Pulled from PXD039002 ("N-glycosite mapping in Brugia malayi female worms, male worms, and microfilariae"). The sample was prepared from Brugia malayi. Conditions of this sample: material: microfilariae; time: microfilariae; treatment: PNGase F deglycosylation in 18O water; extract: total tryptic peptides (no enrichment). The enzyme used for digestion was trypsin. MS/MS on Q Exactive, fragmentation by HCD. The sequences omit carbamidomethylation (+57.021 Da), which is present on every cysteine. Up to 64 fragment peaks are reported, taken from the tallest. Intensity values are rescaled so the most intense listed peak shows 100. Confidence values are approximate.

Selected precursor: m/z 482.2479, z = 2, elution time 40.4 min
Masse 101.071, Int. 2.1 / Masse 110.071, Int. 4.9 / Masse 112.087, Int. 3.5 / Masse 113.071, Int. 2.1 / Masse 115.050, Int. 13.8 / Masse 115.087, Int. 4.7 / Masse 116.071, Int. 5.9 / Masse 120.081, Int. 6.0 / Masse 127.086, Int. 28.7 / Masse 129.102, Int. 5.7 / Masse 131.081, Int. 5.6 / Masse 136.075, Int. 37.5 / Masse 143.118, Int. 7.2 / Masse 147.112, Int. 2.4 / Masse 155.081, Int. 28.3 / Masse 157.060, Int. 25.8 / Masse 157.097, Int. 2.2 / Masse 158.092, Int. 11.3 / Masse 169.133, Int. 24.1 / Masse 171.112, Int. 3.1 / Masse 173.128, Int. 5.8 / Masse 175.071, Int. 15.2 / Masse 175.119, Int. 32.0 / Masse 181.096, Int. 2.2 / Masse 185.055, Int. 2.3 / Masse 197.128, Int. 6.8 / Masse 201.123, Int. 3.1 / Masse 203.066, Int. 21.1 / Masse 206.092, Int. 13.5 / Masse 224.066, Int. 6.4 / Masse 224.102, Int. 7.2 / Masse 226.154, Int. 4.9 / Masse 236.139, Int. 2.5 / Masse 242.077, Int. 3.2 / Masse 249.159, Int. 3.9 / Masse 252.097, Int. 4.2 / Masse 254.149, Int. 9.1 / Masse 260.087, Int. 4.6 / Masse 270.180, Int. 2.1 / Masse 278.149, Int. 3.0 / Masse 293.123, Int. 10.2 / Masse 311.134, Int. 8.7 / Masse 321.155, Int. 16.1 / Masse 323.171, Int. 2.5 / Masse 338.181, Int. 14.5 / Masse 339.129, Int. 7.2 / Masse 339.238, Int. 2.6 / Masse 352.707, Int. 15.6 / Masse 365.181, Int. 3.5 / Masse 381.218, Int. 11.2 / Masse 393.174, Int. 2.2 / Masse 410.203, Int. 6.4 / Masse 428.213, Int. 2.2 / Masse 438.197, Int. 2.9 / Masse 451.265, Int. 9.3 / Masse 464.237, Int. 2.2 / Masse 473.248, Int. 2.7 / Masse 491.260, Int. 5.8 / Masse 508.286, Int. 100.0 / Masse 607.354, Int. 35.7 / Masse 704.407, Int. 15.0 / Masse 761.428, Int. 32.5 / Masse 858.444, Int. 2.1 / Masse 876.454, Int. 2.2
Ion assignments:
ion	m/z
y1 +R	175.119
y2 +Y	338.181
y3 +L	451.265
y4 +G	508.286
y5 +V	607.354
y6 +P	704.407
y6^2+	352.707
y7 +G	761.428
y7^2+	381.218
y8 +D	876.454
b2 +SD	203.066
b3 +G	260.087
y1-17	158.092
y2-17	321.155
y4-17	491.260
y8-18	858.444
b2-18	185.055
b3-18	242.077
b4-18	339.129
b5-18	438.197
a2	175.071
int GP-28	127.086
int VG-28	129.102
int GL-28	143.118
int GP	155.081
int VG	157.097
int PV-28	169.133
int GL	171.112
int PV	197.128
int GPV	254.149
int VGL	270.180
immonium R-17	112.087
immonium Y	136.075
Rank 1: SDGPVGLYR
Estimated probability: 99%
Also possible: none
Modified residues: none | Elemental formula: C42H66N12O14 | Monoisotopic mass: 962.4821 Da | Error: -0.9 ppm | Bonds covered: 8 of 8 | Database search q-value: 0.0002 | Organism: Brugia malayi | Order taken from the database: none